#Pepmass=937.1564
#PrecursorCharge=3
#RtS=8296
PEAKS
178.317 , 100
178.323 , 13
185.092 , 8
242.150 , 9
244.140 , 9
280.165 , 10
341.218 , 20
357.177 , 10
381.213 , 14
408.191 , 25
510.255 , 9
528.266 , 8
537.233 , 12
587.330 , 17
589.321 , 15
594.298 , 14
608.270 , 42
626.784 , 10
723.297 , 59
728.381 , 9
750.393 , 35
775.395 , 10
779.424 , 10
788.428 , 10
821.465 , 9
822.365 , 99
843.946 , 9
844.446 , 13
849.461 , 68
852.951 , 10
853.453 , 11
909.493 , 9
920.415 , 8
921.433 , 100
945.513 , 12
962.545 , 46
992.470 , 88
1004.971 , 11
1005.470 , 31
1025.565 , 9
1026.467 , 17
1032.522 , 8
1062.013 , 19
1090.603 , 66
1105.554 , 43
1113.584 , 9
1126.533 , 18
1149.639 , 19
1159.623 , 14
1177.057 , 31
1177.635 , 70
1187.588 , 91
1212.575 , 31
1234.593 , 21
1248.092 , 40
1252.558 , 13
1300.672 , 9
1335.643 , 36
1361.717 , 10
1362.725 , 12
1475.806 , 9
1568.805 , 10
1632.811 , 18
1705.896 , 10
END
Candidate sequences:
1) SRPVFYVLQSPSLTELAVVDAEC[+57.0215]TK (99%)
Precursor error: +3.8 ppm; Intensity explained: 65%; Backbone bonds with an ion: 18 of 24; Precursor neutral mass: 2808.447 Da; Order not fixed by the main ion series: S1-R2, P3-F5, P11-S12, C23-K25
Peak annotations: 185.092 internal-SP; 242.150 internal-LQ; 244.140 b2; 341.218 internal-VLQ; 408.191 y3; 528.266 internal-PSLTE; 537.233 y4; 587.330 b5; 589.321 b10^2; 608.270 y5; 723.297 y6; 750.393 b6; 779.424 b14-18^2; 788.428 b14^2; 821.465 a7; 822.365 y7; 843.946 b15-18^2; 844.446 b15-18^2+i; 849.461 b7; 852.951 b15^2; 853.453 b15^2+i; 909.493 b16^2; 921.433 y8; 945.513 b8-17; 962.545 b8; 992.470 y9; 1090.603 b9; 1105.554 y10; 1149.639 a10; 1159.623 b10-18; 1177.635 b10; 1234.593 y11; 1335.643 y12; 1361.717 b12; 1362.725 b12+i; 1632.811 y15

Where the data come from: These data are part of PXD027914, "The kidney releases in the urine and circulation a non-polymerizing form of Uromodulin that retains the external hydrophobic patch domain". Conditions of this sample: organism: Homo sapiens; method: Orbitrap Fusion Lumos, trypsin digest, EThcD. Digestion protease: trypsin. Which fragmentation method? HCD.